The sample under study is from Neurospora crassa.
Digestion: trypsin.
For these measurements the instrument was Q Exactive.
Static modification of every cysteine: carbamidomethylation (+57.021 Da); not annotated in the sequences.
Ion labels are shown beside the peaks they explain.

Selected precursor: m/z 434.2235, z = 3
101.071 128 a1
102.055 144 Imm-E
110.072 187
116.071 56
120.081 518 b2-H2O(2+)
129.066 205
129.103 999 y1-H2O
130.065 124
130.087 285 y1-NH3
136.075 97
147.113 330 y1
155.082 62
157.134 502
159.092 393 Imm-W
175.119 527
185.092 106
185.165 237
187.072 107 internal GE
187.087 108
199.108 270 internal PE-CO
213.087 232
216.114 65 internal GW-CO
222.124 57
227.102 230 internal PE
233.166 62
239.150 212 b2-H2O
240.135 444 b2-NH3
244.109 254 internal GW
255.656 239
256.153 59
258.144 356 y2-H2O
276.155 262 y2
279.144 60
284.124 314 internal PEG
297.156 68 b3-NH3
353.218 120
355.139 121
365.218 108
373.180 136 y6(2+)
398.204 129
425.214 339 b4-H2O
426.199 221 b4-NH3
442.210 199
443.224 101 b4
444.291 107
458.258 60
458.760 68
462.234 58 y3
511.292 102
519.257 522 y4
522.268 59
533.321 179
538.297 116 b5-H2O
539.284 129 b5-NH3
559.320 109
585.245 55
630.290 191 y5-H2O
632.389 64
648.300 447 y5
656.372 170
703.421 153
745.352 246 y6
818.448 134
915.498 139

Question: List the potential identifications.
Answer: QKGELPEGWEK
Estimated probability: 0.99

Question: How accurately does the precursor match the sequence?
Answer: Theory gives m/z 434.2226; the error is then +2.1 ppm.

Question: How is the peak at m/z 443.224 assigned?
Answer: The annotation at m/z 443.224 is b4, which stands for the first 4 residues (QKGE), charge 1+.

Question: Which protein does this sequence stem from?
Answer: Transketolase (NCU01328, F5HDV2), residues 335 to 345.

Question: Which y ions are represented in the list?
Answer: y1, y2, y3, y4, y5 and y6.